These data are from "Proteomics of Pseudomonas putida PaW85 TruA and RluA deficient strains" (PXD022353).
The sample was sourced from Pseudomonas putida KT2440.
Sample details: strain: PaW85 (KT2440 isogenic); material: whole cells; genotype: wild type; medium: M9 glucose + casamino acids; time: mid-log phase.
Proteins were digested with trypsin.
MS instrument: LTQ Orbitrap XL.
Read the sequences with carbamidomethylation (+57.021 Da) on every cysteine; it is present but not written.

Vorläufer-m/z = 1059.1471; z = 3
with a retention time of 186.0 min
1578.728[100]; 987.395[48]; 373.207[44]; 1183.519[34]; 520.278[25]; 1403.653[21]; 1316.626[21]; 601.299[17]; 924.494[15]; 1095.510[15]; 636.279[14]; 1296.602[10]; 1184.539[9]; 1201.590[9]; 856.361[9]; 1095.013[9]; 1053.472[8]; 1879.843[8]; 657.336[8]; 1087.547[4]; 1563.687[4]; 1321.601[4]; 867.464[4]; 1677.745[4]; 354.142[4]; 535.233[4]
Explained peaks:
373.207 → y3 +PEK
520.278 → y4 +F
657.336 → y5 +H
867.464 → y7 +PL
924.494 → y8 +G
1087.547 → y9 +Y
1201.590 → y10 +N
601.299 → y10++
1316.626 → y11 +N[Deamidated]
1403.653 → y12 +S
1563.687 → y13 +C
1677.745 → y14 +N
1879.843 → y16 +TT
1095.013 → y19++ +PVL
535.233 → b4
636.279 → b5 +T
856.361 → b7 +YG
987.395 → b8 +M
1183.519 → b10 +PV
1296.602 → b11 +L
1053.472 → precursor-NH3+++
1095.510 → y19++ isotope
Best match: SYFHTYGMPVLTTNCSN[Deamidated]NYGPLHFPEK
Chance of being right: 0.95
Close rivals: nothing close
Chemical formula: C144H203N35O43S2
Cleavages seen: 17 of 26
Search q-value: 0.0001
Protein match: dTDP-glucose 4,6-dehydratase (rffG, Q88LZ1)
Residues: 171-197
Taxon: Pseudomonas putida
Measured neutral mass: 3174.419 Da